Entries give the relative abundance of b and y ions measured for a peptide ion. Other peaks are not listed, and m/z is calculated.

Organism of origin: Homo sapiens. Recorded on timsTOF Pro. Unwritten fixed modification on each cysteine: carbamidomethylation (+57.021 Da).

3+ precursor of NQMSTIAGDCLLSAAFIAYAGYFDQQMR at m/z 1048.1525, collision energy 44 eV
374.149 35 b3
494.221 55 y7^2
562.277 79 y4
675.301 28 y11^2
677.304 67 y5
746.350 66 b7
824.372 100 y6
987.435 37 y7
1044.457 27 y8
1115.494 44 y9
1278.557 55 y10
1304.597 35 b12
1349.594 27 y11
1462.667 56 b14
1462.678 33 y12
1533.704 28 b15
1609.747 54 y13

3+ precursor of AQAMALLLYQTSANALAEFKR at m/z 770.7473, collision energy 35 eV
200.103 73 b2
271.140 99 b3
382.227 60 y6^2
450.282 36 y3
473.218 29 b5
586.302 30 b6
604.325 100 y11^2
650.362 42 y5
749.886 19 y13^2
763.446 54 y6
806.428 56 y14^2
862.970 58 y15^2
919.512 50 y16^2
948.526 27 y8
955.031 79 y17^2
975.533 34 b9
1019.563 12 y9
1020.551 68 y18^2
1056.070 62 y19^2
1106.595 43 y10
1204.639 65 b11
1207.643 9 y11
1335.702 38 y12
1498.765 38 y13
1611.849 9 y14

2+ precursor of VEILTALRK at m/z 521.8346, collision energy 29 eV
342.202 100 b3
416.298 50 y3
455.286 72 b4
487.335 47 y4
588.383 21 y5
701.467 61 y6
814.551 41 y7
943.594 34 y8

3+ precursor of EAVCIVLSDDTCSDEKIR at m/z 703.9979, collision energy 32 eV
201.087 34 b2
288.203 17 y2
300.155 14 b3
374.203 12 y6^2
460.186 25 b4
504.743 16 y8^2
545.341 17 y4
562.256 21 y9^2
573.270 10 b5
619.770 41 y10^2
660.367 5 y5
663.286 38 y11^2
672.339 10 b6
719.828 100 y12^2
747.400 24 y6
769.362 44 y13^2
825.904 38 y14^2
905.919 62 y15^2
907.430 31 y7
955.453 26 y16^2
990.972 4 y17^2
1008.478 20 y8
1123.505 21 y9
1238.532 25 y10
1325.564 18 y11
1438.648 14 y12
1537.716 8 y13

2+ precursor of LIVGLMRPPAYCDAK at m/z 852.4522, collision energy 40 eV
333.177 100 y3
383.265 55 b4
493.208 36 y4
496.349 70 b5
627.390 68 b6
656.271 57 y5
783.491 48 b7
921.413 70 y8
1048.634 13 b10
1077.515 28 y9
1208.555 36 y10
1211.697 51 b11
1321.639 78 y11
1371.728 54 b12
1378.661 13 y12
1477.729 45 y13
1486.755 68 b13
1557.792 16 b14

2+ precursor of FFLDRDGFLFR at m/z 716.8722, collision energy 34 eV
295.144 100 b2
523.255 54 b4
582.340 58 y4
639.361 58 y5
679.356 91 b5
754.388 48 y6
794.383 99 b6
851.405 12 b7
1025.516 73 y8
1111.557 40 b9
1258.625 73 b10

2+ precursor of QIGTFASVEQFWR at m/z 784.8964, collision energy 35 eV
361.198 14 y2
400.219 28 b4
508.267 68 y3
618.325 72 b6
636.325 48 y4
765.368 72 y5
864.436 70 y6
933.468 32 b9
951.468 46 y7
1022.505 100 y8
1169.574 17 y9
1270.621 58 y10
1327.643 100 y11

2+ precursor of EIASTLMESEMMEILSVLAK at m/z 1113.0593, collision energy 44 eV
218.150 76 y2
243.134 94 b2
331.234 100 y3
430.302 35 y4
502.251 43 b5
517.334 68 y5
615.335 62 b6
630.419 59 y6
743.503 65 y7
746.375 33 b7
872.545 35 y8
875.418 48 b8
962.450 43 b9
1003.586 100 y9
1091.493 32 b10
1134.626 17 y10
1222.533 16 b11
1263.669 14 y11
1350.701 16 y12
1353.573 14 b12
1479.743 98 y13
1482.616 76 b13
1595.700 30 b14
1610.784 97 y14

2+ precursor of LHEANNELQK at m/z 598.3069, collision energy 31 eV
251.150 68 b2
380.193 92 b3
388.255 100 y3
517.298 56 y4
679.316 41 b6
808.358 81 b7
921.442 63 b8
945.464 63 y8
1049.501 37 b9

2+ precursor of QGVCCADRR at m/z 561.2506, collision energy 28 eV
285.156 71 b3
331.220 100 y2
445.186 19 b4
446.247 85 y3
791.281 15 b7
936.414 63 y7
947.382 66 b8

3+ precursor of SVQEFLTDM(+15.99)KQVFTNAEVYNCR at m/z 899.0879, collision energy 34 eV
449.193 51 y3
612.256 55 y4
711.324 88 y5
805.409 56 b7
888.414 58 y14^2
911.404 100 y7
928.448 73 b16^2
992.970 79 b17^2
1042.504 58 b18^2
1124.036 33 b19^2
1126.527 87 y18^2

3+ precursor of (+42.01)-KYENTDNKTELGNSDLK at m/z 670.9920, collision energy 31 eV
334.176 61 b2
438.227 47 y8^2
463.219 52 b3
633.286 63 b10^2
678.309 28 b5
689.828 41 b11^2
718.339 90 b12^2
774.879 55 y14^2
775.360 100 b13^2
932.932 44 b16^2
1265.564 25 b10
1435.670 8 b12

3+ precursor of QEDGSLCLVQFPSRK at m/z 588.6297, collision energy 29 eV
258.108 23 b2
317.687 36 y5^2
430.157 32 b4
431.251 63 y7^2
487.299 48 y4
567.808 69 y9^2
624.350 44 y10^2
630.273 41 b6
634.367 97 y5
667.866 15 y11^2
696.377 34 y12^2
753.890 40 y13^2
762.426 100 y6
790.304 34 b7
861.494 16 y7
974.578 27 y8
1002.456 7 b9
1247.693 15 y10